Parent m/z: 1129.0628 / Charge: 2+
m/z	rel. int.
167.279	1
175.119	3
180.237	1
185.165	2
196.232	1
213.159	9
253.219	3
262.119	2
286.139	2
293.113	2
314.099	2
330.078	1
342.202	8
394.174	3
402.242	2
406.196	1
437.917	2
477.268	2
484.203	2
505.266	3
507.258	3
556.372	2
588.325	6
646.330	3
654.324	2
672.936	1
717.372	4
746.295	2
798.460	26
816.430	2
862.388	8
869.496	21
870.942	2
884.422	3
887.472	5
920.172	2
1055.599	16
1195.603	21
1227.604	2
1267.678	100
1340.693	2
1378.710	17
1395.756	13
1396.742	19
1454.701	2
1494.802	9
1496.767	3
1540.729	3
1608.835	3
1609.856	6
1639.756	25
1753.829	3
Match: AVDESFNVQPDSVAPIWNLR
Posterior probability: 99%
Other possibilities: none found
Mods: none
Calculated mass: 2256.1175 Da
Share of listed intensity explained: 56%
Bonds covered: 11 of 19
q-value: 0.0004
Protein: sulfite oxidase (NEMVEDRAFT_v1g228729, A7RTU7)
Protein's organism: Nematostella vectensis
Residues whose order the peaks leave open: A1-D3, E4-F6, P10-D11, S12-V13, P15-I16, N18-L19
Peak identities:
175.119	y1
402.242	y3
588.325	y4
798.460	y6
869.496	y7
1055.599	y9
1267.678	y11
1494.802	y13
1608.835	y14
286.139	b3
862.388	b8
1378.710	y12-NH3
484.203	b5-H2O
746.295	b7-NH3
262.119	internal FN

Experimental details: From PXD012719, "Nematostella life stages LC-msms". The analysed material came from Nematostella vectensis. Protease for the digest: trypsin. What were the spectra measured on? Q Exactive. The peak lists were processed by MaxQuant, which moves fragments of known charge to their 1+ m/z.